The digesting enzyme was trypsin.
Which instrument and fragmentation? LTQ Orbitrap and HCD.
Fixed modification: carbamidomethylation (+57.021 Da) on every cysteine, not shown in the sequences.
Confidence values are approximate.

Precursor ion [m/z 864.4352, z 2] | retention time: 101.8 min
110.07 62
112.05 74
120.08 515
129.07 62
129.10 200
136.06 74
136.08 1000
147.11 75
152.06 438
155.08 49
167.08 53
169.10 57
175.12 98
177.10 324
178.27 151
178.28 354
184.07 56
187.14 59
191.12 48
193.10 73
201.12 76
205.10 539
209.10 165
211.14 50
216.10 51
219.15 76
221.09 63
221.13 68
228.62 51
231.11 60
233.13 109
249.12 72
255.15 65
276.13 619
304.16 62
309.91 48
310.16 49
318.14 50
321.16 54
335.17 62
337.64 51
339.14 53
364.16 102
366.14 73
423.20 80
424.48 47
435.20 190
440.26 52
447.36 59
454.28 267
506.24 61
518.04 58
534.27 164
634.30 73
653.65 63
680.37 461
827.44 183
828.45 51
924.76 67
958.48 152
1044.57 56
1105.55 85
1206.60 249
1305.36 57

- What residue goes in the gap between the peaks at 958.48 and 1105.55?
  It works out to 147.07, which fits phenylalanine (F) (residue mass 147.07).

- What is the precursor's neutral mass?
  1726.856 Da, from (m/z − 1.00728) × 2.

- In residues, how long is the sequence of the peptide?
  Number of residues: 15.

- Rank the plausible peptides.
  GFAFVTFMFPEHAVK [99%]

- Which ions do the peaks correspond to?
  - 110.07: Imm-H
- 120.08: Imm-F
- 129.10: y1-H2O
- 147.11: y1
- 177.10: a2
- 201.12: int VT
- 205.10: b2
- 209.10: int HA
- 221.13: int TF-CO
- 231.11: int TF-H2O
- 249.12: int TF
- 276.13: b3
- 364.16: int PEH
- 423.20: b4
- 435.20: int PEHA
- 454.28: y4
- 534.27: int PEHAV
- 680.37: y6
- 827.44: y7
- 958.48: y8
- 1105.55: y9
- 1206.60: y10

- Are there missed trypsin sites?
  No.

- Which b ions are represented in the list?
  b2, b3 and b4.

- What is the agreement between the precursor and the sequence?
  Calculated m/z: 864.4343; error: +1.0 ppm.